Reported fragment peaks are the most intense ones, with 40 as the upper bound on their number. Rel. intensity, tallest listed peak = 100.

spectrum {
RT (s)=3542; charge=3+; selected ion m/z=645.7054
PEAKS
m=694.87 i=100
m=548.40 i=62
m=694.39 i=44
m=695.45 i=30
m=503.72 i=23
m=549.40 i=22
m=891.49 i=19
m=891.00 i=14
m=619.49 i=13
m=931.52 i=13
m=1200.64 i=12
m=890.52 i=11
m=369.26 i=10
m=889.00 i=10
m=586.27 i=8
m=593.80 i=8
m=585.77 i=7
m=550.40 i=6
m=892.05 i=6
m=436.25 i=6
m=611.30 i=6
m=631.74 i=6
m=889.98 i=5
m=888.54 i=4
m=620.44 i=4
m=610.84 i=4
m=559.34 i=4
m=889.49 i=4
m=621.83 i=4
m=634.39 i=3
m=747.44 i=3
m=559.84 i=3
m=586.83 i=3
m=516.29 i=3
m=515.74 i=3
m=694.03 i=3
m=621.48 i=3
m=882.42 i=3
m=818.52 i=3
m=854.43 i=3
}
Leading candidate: (+304.21)-MPLQQQSAQAPK(+304.21)
Confidence in the match: fairly high
Modified residues: a TMTpro tag on the N-terminus and a TMTpro tag on K12; Molecular formula: C72[13C]14H145N19[15N]4O24S; Theoretical neutral mass: 1934.0905 Da; Matched intensity: 35%; Backbone bonds with an ion: 6 of 11; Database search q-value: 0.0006; Source protein: Cytochrome bc1 complex cytochrome c subunit (KY5_2135c, A0A291Q6P0); Organism: Streptomyces formicae; Residues whose order the peaks leave open: P2-Q6, P11-K12
Ion assignments: 436.25 b1+, 515.74 b6++, 548.40 y2+, 549.40 y2+ isotope, 559.34 b7++, 586.27 b8-H2O++ or b8-NH3++, 619.49 y3+, 620.44 y3+ isotope, 694.39 b10++, 747.44 y4+, 818.52 y5+, 888.54 y6-NH3+

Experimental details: The origin of the sample is Streptomyces formicae. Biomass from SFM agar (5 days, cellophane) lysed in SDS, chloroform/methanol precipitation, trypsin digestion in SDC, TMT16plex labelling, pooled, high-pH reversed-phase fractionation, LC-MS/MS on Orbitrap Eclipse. Conditions of this sample: material: whole-cell biomass; medium: SFM agar; time: 5 days growth. Cleavage enzyme: trypsin. The peptide ions were fragmented by CID; the mass spectrometer was Orbitrap Eclipse. The fragment scans are low resolution (about ±0.5 m/z).